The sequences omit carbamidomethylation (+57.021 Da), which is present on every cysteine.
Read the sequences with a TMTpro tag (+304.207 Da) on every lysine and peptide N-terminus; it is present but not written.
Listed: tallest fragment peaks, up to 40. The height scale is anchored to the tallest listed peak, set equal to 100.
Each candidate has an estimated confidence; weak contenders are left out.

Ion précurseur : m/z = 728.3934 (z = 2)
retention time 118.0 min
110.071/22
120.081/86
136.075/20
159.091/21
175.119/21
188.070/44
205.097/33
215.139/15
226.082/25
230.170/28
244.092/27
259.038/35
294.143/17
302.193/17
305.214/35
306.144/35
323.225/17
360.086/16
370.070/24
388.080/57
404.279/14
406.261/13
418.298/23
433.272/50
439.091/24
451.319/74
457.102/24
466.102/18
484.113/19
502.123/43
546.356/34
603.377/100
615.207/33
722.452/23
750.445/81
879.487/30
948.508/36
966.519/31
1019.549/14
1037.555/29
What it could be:
1. QLGFESALTW | 99%
Mods: only the fixed ones; Formula: C62[13C]7H103N13[15N]2O19; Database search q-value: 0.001; From protein: Lysyl oxidase homolog 4 (Loxl4, Q924C6); Residues: 74-83; Protein's organism: Mus musculus; Precursor neutral mass: 1454.772 Da; Peptide ends: one end was not made by the enzyme; Order not fixed by the main ion series: none
Assigned peaks:
imm. F: 120.081
imm. W: 159.091
y1: 205.097
internal LT: 215.139
cleaved tag: 305.214
y2: 306.144
b1: 433.272
b2: 546.356
b3: 603.377
a4: 722.452
b4: 750.445
b5: 879.487
b6-H2O: 948.508
b6: 966.519
b7-H2O: 1019.549
b7: 1037.555

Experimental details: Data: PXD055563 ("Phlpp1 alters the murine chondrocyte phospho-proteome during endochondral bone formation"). The sample originates from Mus musculus. Conditions of this sample: material: chondrocytes; extract: total protein (unenriched); fraction: 09. Digestion protease: trypsin. For these measurements the instrument was Orbitrap Fusion Lumos.